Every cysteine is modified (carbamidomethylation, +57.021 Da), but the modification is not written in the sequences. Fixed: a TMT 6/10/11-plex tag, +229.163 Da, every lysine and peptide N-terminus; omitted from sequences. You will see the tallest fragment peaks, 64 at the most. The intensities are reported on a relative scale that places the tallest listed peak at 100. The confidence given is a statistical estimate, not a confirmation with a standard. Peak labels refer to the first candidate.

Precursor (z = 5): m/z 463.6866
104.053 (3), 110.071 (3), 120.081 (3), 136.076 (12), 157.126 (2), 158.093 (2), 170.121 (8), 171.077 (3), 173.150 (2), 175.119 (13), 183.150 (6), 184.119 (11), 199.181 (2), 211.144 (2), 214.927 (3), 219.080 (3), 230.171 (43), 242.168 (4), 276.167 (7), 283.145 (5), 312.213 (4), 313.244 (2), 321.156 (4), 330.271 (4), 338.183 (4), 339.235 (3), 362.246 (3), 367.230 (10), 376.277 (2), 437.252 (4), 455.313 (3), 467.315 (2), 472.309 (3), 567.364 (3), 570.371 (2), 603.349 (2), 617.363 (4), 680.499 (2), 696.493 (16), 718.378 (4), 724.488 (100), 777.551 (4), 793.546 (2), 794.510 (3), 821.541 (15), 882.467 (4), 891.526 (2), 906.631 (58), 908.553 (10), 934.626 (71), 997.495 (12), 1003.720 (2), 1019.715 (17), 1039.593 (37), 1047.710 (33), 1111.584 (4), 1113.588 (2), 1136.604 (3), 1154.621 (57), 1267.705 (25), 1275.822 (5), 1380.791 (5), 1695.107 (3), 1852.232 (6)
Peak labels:
M immonium 104.053
H immonium 110.071
Y immonium 136.076
y1-NH3 158.093
y1 175.119
int. PL-CO 183.150
b1^2+ 184.119
int. PL 211.144
intact tag 230.171
b2^3+ 242.168
b4^3+ 312.213
y2-NH3 321.156
y2 338.183
a1 339.235
b1 367.230
y3 437.252
int. NK 472.309
int. MNK 603.349
a2 696.493
int. DMNK 718.378
b2 724.488
a3 793.546
y4 794.510
b3 821.541
y5-NH3 891.526
a4 906.631
y5 908.553
b4 934.626
a5 1019.715
y6 1039.593
b5 1047.710
y7-H2O 1136.604
y7 1154.621
y8 1267.705
b7 1275.822
y9 1380.791
Sequences that fit:
  HKPLLIDMNKVYR (0.99)
Molecular formula: C98[13C]12H183N24[15N]3O24S; Calculated monoisotopic mass: 2313.3964 Da; Precursor error: +0.1 ppm; Matched intensity: 85%; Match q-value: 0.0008; From protein: Plectin (PLEC, Q15149); Protein's organism: Homo sapiens; Residues the ladder does not order: none

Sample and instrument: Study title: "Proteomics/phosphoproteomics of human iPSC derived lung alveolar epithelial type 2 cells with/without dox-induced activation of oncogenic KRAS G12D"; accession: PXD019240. Sample species: Homo sapiens. Sample conditions: strain: iPSC line with NKX2-1 GFP and SFTPC tdTomato reporters; material: iPSC-derived alveolar epithelial type 2 cells; genotype: doxycycline-inducible KRAS G12D in AAVS1; extract: whole proteome; tmt mix: doxycycline vs vehicle. The protease used was trypsin. For these measurements the instrument was Q Exactive HF-X. Where isotope peaks gave a fragment's charge, it was converted to its singly charged m/z.